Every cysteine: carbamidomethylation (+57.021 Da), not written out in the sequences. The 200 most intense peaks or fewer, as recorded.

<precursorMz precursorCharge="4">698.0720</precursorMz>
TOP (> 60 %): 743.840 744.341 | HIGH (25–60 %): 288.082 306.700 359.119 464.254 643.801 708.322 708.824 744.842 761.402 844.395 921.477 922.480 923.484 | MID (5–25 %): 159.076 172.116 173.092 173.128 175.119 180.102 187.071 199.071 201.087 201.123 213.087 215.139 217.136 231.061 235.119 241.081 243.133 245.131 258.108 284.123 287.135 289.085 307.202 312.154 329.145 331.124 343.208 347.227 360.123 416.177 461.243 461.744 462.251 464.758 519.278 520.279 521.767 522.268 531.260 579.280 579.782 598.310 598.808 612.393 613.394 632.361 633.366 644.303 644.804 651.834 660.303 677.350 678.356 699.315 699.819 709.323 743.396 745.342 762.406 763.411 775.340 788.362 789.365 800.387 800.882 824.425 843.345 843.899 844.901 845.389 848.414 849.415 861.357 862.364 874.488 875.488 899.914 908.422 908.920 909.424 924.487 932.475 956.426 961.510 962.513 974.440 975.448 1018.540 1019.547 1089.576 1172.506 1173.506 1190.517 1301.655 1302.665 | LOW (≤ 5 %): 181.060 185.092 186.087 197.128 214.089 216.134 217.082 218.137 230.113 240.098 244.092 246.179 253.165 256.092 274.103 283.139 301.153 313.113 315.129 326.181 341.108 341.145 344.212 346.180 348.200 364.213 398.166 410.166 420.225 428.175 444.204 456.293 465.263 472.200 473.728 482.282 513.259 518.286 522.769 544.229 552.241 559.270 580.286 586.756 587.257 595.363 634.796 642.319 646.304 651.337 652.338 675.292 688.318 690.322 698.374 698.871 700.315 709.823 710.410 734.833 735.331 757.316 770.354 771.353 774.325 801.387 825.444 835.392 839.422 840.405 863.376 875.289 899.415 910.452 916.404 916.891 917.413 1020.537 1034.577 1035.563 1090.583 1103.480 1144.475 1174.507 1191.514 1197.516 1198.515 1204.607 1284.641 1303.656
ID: ADAASKDDSIESIAEEDDAEDLRPAR (0.99)
Elemental formula: C112H181N33O50
Calculated mass: 2788.2635 Da
Precursor error: -1.7 ppm
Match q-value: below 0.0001
Protein: Ribonuclease E (rne, Q5LS75)
Measured neutral mass: 2788.259 Da
Fragment annotation: a2+ at 159.076, AE-CO internal at 173.092, SI-CO internal at 173.128, y1+ at 175.119, b2+ at 187.071, ES-H2O internal at 199.071, AE internal at 201.087, SI internal at 201.123, IE-CO internal at 215.139, SK internal at 216.134, ES internal at 217.082, a3+ at 230.113, DD internal at 231.061, b3-H2O+ at 240.098, IE internal at 243.133, b3+ at 258.108, a4+ at 301.153, y5++ at 306.700, y5++ isotope at 307.202, y3-NH3+ at 326.181, b4+ at 329.145, y3+ at 343.208, y3+ isotope at 344.212, y6++ at 364.213, b5-H2O+ at 398.166, b5+ at 416.177, y7-NH3++ at 420.225, y8++ at 464.254, y8++ isotope at 464.758, y8++ 2nd isotope at 465.263, y4-NH3+ at 482.282, y9-NH3++ at 513.259, y9++ at 521.767, y9++ isotope at 522.268, y9++ 2nd isotope at 522.769, b11++ at 552.241, y10++ at 579.280, y10++ isotope at 579.782, y10++ 2nd isotope at 580.286, b12-H2O++ at 586.756, b12-H2O++ isotope at 587.257, y5-NH3+ at 595.363, y5+ at 612.393, y5+ isotope at 613.394, y11-H2O++ at 634.796, y11++ at 643.801, y11++ isotope at 644.303, y11++ 2nd isotope at 644.804, y12++ at 708.322, y12++ isotope at 708.824, y12++ 2nd isotope at 709.323, y12++ 3rd isotope at 709.823, y13-H2O++ at 734.833, y13-NH3++ at 735.331, y13++ at 743.840, y13++ isotope at 744.341, y13++ 2nd isotope at 744.842, y13++ 3rd isotope at 745.342, b8+ at 774.325, y14++ at 800.387, y14++ isotope at 800.882, y14++ 2nd isotope at 801.387, y15-NH3++ at 835.392, b9-H2O+ at 843.345, y15++ at 843.899, y15++ isotope at 844.395, y15++ 2nd isotope at 844.901, b9+ at 861.357, b9+ isotope at 862.364, y16-H2O++ at 899.415, y16-NH3++ at 899.914, y16++ at 908.422, y16++ isotope at 908.920, y16++ 2nd isotope at 909.424, b10-H2O+ at 956.426, b10+ at 974.440, b10+ isotope at 975.448, b11+ at 1103.480, b12-H2O+ at 1172.506, b12-H2O+ isotope at 1173.506, b12-H2O+ 2nd isotope at 1174.507, b12+ at 1190.517, b12+ isotope at 1191.514
Probably co-isolated: MITGQEQPDAGSIEIGDTVK, charge 3, m/z 697.01; its peaks: b2+ at 245.131, y2+ at 246.179, b3+ at 346.180, y3+ at 347.227, y5+ at 519.278, b5+ at 531.260, y6+ at 632.361, b6+ at 660.303, y7+ at 761.402, b7+ at 788.362, y8+ at 874.488, y10+ at 1018.540, y11+ at 1089.576, y12+ at 1204.607, y13+ at 1301.655

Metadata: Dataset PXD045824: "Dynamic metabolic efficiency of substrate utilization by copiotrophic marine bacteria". Species in the dataset: Alteromonas macleodii and Ruegeria pomeroyi DSS-3. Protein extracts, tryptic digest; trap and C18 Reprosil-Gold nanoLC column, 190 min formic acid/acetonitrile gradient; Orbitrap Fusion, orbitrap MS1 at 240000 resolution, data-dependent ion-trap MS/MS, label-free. Experimental condition: strain: DSS-3; material: cells; medium: acetate. The protease here was trypsin. The experiment used Orbitrap Fusion as its mass spectrometer.